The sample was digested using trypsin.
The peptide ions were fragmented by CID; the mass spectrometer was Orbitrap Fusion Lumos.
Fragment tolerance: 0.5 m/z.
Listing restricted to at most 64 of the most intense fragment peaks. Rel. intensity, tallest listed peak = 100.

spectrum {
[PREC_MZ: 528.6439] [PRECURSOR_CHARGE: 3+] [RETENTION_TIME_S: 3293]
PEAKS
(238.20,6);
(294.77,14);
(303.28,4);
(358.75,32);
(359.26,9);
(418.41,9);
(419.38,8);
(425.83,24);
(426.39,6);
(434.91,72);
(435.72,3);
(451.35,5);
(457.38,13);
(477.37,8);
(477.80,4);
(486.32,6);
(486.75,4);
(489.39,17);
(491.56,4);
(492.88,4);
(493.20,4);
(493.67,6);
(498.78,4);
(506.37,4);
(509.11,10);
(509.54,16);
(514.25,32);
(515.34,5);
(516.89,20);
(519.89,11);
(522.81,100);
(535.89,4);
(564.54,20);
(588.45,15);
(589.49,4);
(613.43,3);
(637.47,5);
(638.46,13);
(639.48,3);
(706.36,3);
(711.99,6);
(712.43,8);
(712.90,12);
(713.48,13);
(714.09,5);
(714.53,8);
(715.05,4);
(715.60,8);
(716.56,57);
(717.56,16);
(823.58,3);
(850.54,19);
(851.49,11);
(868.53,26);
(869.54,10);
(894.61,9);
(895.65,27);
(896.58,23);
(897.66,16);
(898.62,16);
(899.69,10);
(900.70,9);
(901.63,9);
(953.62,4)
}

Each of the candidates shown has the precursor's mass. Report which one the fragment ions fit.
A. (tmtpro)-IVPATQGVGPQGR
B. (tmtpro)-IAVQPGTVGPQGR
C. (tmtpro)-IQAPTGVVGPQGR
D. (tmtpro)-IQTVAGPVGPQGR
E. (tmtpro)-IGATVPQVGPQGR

B, that is, (tmtpro)-IAVQPGTVGPQGR. Count the b and y ions that match: 6 for A, 11 for B, 8 for C, 6 for D and 6 for E.

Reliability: 99%
Fragment annotation:
358.75 → b4^2+
418.41 → b1
425.83 → y9-18^2+
434.91 → y9^2+
457.38 → y4
477.37 → b7-18^2+
486.32 → b7^2+
489.39 → b2
498.78 → y10^2+
514.25 → y5
515.34 → y5 iso1
522.81 → precursor-18^3+
535.89 → b8^2+
564.54 → b9^2+
588.45 → b3
589.49 → b3 iso1
613.43 → y6
716.56 → b4
717.56 → b4 iso1
850.54 → y9-18
851.49 → y9-18 iso1
868.53 → y9
869.54 → y9 iso1
953.62 → b7-18